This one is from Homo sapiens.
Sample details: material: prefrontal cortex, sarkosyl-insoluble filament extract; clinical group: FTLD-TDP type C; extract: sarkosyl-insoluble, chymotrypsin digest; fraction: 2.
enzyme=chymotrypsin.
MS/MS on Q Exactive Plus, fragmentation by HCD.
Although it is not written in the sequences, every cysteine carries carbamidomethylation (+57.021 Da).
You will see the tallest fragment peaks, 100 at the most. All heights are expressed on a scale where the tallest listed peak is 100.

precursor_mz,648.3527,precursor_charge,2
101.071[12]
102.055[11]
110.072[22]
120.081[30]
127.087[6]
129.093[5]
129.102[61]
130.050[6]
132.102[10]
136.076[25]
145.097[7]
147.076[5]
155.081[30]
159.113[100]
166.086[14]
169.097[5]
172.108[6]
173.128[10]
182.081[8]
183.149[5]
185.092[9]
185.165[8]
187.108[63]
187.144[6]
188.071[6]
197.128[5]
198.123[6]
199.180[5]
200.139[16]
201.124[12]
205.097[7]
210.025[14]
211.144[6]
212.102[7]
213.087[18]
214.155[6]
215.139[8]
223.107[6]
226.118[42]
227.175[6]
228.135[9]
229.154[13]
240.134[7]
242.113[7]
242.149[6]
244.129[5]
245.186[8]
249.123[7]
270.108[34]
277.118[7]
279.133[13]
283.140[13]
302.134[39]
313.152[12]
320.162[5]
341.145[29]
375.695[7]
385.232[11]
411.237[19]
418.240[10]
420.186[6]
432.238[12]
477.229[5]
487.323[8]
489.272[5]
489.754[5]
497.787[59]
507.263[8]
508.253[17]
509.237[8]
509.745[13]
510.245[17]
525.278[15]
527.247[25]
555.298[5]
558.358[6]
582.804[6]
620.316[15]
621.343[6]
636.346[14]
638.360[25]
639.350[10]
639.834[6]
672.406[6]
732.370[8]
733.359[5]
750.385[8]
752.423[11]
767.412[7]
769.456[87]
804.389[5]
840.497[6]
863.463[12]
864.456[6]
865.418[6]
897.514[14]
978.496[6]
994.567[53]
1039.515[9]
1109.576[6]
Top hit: SVDPGAPNAKNLL (99%)
Calculated monoisotopic mass: 1294.6881 Da
Backbone bonds with an ion: 10 of 12
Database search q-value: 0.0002
Taxon: Homo sapiens
Assigned peaks: y1 132.102, a2 159.113, b2-H2O 169.097, b2 187.108, int PGA 226.118, y2-H2O 227.175, y2 245.186, int DPG 270.108, int APN 283.140, b3 302.134, int DPGA 341.145, y7^2 385.232, int PNAK 411.237, y4 487.323, y10-NH3^2 489.272, y10^2 497.787, int PGAPNA 508.253, b6-H2O 509.237, int PNAKN 525.278, b6 527.247, y11^2 555.298, y5 558.358, b12^2 582.804, int PNAKNL 638.360, precursor-H2O^2 639.350, precursor-NH3^2 639.834, y6 672.406, y7-NH3 752.423, y7 769.456, y8 840.497, y9 897.514, y10 994.567